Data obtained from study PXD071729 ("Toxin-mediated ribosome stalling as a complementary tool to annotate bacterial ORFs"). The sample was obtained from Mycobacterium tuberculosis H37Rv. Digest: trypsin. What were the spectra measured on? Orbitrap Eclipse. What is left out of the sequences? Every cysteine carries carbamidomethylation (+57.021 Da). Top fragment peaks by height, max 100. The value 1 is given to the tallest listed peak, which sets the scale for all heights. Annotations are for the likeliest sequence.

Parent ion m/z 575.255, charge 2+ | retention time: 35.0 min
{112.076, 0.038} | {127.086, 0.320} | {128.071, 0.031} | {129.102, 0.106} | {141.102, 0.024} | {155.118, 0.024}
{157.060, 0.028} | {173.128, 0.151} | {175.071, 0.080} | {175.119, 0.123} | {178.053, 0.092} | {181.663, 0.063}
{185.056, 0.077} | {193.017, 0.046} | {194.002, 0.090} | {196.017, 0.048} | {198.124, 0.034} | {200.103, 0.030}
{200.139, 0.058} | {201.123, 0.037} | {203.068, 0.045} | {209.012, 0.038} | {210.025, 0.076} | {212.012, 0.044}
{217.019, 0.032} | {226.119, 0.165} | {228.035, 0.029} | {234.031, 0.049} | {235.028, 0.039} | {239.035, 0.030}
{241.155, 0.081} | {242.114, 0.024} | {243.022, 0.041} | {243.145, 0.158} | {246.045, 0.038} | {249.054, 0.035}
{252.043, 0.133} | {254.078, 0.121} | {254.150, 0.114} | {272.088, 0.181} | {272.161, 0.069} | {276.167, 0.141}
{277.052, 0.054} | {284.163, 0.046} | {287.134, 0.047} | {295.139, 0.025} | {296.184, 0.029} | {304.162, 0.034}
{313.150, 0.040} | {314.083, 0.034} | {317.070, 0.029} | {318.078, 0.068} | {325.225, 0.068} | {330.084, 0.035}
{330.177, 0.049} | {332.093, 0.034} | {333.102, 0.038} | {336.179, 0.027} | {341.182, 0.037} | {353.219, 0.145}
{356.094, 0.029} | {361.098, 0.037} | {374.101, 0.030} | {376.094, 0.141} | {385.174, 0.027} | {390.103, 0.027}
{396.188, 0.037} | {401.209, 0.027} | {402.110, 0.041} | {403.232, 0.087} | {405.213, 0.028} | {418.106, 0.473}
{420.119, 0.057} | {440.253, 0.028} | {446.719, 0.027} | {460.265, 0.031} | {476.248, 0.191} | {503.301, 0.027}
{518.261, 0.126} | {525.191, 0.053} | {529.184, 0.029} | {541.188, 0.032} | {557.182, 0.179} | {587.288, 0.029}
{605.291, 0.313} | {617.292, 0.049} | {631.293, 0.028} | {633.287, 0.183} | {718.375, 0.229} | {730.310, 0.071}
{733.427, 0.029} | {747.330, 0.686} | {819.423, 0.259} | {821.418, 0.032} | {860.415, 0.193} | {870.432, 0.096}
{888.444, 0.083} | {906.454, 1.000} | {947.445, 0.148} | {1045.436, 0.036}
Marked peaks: 175.119 y1 +R | 304.162 y2 +E | 403.232 y3 +V | 518.261 y4 +D | 633.287 y5 +D | 747.330 y6 +N | 860.415 y7 +I | 947.445 y8 +S | 203.068 b2 +DS | 287.134 y2-NH3 | 730.310 y6-NH3 | 185.056 b2-H2O | 272.088 b3-H2O | 385.174 b4-H2O | 175.071 a2
Best candidate: DSSINDDVER, firm, 99%
Modified residues: none
Elemental formula: C44H72N14O22
Monoisotopic mass: 1148.4946 Da
Protein match: UvrABC system protein B (uvrB, P9WFC7)
Location: 135-144
Species: Mycobacterium tuberculosis